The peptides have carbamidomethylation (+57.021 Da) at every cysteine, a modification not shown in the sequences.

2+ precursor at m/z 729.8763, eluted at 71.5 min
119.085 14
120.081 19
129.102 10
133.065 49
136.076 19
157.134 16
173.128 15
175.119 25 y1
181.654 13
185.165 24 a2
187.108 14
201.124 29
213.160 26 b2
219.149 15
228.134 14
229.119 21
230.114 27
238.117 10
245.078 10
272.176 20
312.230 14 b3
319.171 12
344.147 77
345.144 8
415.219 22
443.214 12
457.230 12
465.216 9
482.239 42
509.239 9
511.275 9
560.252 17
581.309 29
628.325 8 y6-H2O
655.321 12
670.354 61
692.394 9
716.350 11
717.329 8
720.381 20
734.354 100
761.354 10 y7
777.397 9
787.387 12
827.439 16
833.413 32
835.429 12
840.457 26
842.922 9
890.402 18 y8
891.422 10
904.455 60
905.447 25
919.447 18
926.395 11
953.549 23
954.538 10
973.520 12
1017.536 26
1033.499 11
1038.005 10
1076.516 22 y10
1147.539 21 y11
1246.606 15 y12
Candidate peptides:
1) LVVASVQ(deam)DDIDAGR 65%
Measured neutral mass: 1457.738 Da

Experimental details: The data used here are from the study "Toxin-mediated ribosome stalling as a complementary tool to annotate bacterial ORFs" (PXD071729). Taxon: Mycobacterium tuberculosis H37Rv. The protease here was trypsin. Measurements were performed with Orbitrap Eclipse as the instrument.